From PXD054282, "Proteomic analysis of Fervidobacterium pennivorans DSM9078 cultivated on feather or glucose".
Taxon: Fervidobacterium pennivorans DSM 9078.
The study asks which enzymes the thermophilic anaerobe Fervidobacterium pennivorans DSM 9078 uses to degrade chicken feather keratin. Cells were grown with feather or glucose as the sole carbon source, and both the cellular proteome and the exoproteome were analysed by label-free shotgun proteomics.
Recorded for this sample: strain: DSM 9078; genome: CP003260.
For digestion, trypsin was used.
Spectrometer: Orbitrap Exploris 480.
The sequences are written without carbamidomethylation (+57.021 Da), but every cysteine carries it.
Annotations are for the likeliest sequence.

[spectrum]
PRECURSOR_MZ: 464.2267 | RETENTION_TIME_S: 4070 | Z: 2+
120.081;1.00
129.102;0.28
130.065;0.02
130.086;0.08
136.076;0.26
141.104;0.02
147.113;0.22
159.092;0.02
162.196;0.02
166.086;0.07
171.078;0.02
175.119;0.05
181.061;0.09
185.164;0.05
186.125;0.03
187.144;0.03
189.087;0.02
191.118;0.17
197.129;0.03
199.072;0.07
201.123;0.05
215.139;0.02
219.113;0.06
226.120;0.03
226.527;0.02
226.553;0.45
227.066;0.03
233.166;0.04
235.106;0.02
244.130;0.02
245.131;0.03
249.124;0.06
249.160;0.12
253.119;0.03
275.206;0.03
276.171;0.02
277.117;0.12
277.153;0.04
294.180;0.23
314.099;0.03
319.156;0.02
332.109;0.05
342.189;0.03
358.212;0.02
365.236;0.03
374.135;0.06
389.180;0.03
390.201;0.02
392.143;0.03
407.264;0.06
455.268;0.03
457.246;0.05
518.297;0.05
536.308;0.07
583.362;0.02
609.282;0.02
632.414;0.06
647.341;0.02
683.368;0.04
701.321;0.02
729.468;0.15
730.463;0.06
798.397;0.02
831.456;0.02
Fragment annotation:
120.081  Imm-F
129.102  y(1)-H2O
130.086  y(1)-NH3
147.113  y(1)
227.066  b(2)-H2O
276.171  y(2)-H2O
277.153  y(2)-NH3
294.180  y(2)
342.189  y(5)++
374.135  b(3)-H2O
390.201  internal FEI
392.143  b(3)
407.264  y(3)
518.297  y(4)-H2O
536.308  y(4)
683.368  y(5)
798.397  y(6)
Call: EDFEIFK (0.99)
Chemical formula: C44H62N8O14; Calculated mass: 926.4385 Da; Matched intensity: 46%; Bond coverage: 6 of 6; From protein: D-aminopeptidase (Ferpe_2064, H9UF17); Location: 211-217; Organism: Fervidobacterium pennivorans; Residues the ladder does not order: none